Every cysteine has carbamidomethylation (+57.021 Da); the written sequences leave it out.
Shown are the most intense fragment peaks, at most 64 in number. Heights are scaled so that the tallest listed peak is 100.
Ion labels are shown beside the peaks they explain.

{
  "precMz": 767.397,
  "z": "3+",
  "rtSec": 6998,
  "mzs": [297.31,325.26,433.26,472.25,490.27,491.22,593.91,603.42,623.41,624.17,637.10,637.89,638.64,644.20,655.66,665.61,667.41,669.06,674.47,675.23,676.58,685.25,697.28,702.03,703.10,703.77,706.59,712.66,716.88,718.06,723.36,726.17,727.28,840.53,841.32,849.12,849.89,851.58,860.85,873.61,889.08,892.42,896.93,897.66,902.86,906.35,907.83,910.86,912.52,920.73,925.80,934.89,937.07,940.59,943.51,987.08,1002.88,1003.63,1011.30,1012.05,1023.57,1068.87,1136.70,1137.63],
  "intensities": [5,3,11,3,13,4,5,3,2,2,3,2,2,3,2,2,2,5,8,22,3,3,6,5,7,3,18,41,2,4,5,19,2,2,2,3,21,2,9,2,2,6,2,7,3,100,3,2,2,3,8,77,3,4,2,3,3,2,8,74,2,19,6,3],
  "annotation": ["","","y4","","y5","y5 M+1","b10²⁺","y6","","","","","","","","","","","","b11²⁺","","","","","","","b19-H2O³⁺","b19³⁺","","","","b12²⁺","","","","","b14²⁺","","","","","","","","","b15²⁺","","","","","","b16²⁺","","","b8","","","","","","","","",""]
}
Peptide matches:
1. DM(ox)KLLNVLSRYTSCIGPGLF (fairly high, 90%)
Formula: C102H166N26O30S2
Intensity explained: 55%
Backbone bonds with an ion: 8 of 19
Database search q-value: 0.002
Protein match: Probable 5-methyltetrahydropteroyltriglutamate--homocysteine methyltransferase (met26, Q9UT19)
Residues: 681-700
Species: Schizosaccharomyces pombe

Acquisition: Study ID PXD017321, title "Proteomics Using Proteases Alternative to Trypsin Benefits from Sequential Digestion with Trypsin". The sample was sourced from Schizosaccharomyces pombe OY26. The peptide ions were fragmented by CID; the mass spectrometer was LTQ Orbitrap Elite. Expect fragment mass errors of up to 0.5 m/z.